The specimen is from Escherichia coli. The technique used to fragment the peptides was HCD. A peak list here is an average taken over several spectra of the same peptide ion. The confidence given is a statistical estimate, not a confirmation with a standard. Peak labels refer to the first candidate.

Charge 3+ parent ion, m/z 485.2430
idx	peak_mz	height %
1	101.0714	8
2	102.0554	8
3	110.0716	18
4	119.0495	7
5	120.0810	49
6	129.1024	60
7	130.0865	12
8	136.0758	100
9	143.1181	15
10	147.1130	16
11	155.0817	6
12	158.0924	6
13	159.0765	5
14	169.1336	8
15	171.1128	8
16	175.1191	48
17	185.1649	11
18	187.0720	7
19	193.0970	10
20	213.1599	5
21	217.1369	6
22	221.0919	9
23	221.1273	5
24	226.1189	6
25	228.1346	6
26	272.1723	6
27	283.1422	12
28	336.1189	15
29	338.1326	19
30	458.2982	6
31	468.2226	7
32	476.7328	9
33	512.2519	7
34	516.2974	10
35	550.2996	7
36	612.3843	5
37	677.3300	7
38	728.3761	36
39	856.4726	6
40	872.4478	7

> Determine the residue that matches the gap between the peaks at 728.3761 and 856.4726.
Subtraction gives 128.0965, which matches the residue mass of lysine (K) (128.0950).

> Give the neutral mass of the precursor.
Mass (neutral) 1452.707 Da, computed as (m/z − 1.00728) × 3.

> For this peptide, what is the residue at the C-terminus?
Residue: arginine (R).

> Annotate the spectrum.
y1 +R = 175.1191, y2 +P = 272.1723, y4 +MI = 516.2974, y6 +PD = 728.3761, y7 +K = 856.4726, b2 +YG = 221.0919, y1-NH3 = 158.0924, a2 = 193.0970, internal GYD = 336.1189, Y immonium = 136.0758

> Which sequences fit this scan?
- YGYDVKPDMIPR 0.99

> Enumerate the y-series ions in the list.
y1, y2, y4, y6 and y7.